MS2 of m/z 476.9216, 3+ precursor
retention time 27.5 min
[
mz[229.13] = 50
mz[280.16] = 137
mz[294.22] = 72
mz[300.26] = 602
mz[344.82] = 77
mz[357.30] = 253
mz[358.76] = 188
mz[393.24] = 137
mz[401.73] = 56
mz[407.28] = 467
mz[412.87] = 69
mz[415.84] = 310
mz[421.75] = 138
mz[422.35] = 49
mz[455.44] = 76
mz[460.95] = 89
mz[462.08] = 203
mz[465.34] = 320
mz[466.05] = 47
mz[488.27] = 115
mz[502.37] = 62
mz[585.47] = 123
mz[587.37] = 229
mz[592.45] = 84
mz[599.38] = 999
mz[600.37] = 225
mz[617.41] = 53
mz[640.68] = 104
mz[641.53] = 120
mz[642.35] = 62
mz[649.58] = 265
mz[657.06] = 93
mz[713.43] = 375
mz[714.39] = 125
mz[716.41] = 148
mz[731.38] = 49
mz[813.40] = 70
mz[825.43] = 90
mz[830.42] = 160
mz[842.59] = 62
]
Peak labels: 502.37: y5 | 599.38: y6 | 300.26: y6++ | 713.43: y7 | 357.30: y7++ | 842.59: y8 | 421.75: y8++ | 585.47: y11++ | 649.58: y12++ | 488.27: b4 | 587.37: b5 | 294.22: b5++ | 716.41: b6 | 358.76: b6++ | 830.42: b7 | 415.84: b7++ | 592.45: b11++ | 229.13: y2-NH3 | 825.43: y8-NH3 | 412.87: y8-H2O++ | 813.40: b7-NH3 | 455.44: b8-H2O++ | 600.37: y6 isotope | 714.39: y7 isotope
Suggested sequence: MKEVVENPNAAVK - secure, 99%
Modifications: none; Theoretical neutral mass: 1427.7442 Da; Precursor mass error: -0.9 ppm; Matched intensity: 70%; Bonds covered: 8 of 12; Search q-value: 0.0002; Protein: (R)-2-hydroxyisocaproyl-CoA dehydratase beta subunit (hadC, Q5U923); Residues: 8-20; Protein's organism: Clostridioides difficile; Stretches of unproven order: E3-V4, N9-A11, V12-K13

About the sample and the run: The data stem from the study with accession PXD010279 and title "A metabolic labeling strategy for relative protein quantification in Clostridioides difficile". This sample is of Clostridioides difficile 630 origin. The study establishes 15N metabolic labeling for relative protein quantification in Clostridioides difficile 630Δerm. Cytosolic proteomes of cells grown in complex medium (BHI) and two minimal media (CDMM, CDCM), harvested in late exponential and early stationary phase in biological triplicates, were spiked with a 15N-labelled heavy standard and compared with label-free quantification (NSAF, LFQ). The sample: strain: 630Δerm; material: cells; extract: cytosolic protein fraction; medium: brain heart infusion (BHI) complex medium; time: late exponential phase; internal standard: 15N-labelled cells grown on 15N-CDCM. The peptides come from proteins digested with trypsin. The mass spectrometer used was LTQ Orbitrap Velos, with CID as the fragmentation method. Fragments were measured at unit resolution, so match them within 0.5 m/z.